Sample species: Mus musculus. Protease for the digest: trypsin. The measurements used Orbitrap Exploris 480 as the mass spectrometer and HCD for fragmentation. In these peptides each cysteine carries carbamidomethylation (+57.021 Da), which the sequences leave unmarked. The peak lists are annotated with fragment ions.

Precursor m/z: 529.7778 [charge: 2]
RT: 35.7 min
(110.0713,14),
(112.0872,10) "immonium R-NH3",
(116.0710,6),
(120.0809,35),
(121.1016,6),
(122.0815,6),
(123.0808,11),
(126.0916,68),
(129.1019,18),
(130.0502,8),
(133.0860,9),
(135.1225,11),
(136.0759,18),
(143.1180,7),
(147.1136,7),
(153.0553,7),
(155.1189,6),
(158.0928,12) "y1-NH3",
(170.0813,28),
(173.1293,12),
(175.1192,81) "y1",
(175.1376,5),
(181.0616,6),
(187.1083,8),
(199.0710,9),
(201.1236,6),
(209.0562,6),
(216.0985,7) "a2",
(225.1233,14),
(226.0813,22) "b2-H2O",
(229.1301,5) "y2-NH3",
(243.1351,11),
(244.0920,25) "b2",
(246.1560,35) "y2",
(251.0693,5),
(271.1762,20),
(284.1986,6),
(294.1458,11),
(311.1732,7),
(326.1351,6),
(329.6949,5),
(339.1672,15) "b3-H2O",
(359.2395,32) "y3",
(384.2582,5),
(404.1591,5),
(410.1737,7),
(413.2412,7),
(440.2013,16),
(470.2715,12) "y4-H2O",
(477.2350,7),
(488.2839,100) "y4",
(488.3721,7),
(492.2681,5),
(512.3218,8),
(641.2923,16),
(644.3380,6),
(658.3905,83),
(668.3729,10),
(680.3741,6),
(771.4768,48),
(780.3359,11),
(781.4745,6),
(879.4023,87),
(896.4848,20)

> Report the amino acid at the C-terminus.
Arginine [R].

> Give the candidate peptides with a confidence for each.
ENLK[+86.0004]EIAR (high, 99%)

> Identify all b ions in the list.
b2.

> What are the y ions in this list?
y1, y2, y3 and y4.